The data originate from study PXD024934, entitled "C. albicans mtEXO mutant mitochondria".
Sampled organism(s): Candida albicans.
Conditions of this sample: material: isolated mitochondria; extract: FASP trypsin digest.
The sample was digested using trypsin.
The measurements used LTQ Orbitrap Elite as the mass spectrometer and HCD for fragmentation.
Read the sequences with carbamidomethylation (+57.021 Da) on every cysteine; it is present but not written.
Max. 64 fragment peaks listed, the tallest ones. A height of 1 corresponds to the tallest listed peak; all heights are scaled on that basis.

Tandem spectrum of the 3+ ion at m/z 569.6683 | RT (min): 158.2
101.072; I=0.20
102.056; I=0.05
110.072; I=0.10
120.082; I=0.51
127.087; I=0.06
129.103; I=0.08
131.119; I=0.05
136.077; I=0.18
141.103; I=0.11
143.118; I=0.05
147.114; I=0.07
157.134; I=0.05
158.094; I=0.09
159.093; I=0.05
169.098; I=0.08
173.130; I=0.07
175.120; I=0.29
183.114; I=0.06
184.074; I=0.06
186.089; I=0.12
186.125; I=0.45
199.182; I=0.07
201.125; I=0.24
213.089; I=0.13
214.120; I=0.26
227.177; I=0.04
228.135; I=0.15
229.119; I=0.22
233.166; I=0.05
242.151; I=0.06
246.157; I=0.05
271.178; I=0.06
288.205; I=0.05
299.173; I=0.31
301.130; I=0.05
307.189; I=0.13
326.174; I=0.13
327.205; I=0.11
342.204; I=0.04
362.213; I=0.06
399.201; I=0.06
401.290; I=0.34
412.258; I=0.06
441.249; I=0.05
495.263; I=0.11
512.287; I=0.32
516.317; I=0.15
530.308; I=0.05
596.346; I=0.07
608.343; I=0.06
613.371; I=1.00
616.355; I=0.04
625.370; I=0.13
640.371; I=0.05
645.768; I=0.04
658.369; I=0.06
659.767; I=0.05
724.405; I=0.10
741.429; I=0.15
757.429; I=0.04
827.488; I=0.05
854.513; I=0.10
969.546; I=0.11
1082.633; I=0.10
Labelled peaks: 175.12 y1 +R; 288.21 y2 +I; 401.29 y3 +L; 516.32 y4 +D; 613.37 y5 +P; 307.19 y5^2; 741.43 y6 +Q; 854.51 y7 +L; 969.55 y8 +D; 1082.63 y9 +I; 214.12 b2 +NV; 327.21 b3 +I; 441.25 b4 +N; 512.29 b5 +A; 625.37 b6 +I; 158.09 y1-17; 271.18 y2-17; 596.35 y5-17; 724.41 y6-17; 362.21 y6-18^2; 495.26 b5-17; 608.34 b6-17; 186.13 a2; 186.09 int. NA; 199.18 int. II-28; 201.13 int. ID-28; 213.09 int. PD; 227.18 int. II; 228.14 int. IN; 229.12 int. ID; 242.15 int. LQ; 299.17 int. INA; 326.17 int. PDL; 342.20 int. IID; 412.26 int. INAI; 101.07 imm(Q)
Proposed peptides:
#1 NVINAIIDLQPDLIR, 99%
Modifications: none
Monoisotopic mass: 1705.9727 Da
Precursor mass error: +6.1 ppm
Intensity explained: 73%
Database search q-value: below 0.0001
From protein: Guanine nucleotide-binding protein subunit alpha (GPA2, A0A1D8PJG1)
Location: 183-197
Protein's organism: Candida albicans
Observed mass: 1705.983 Da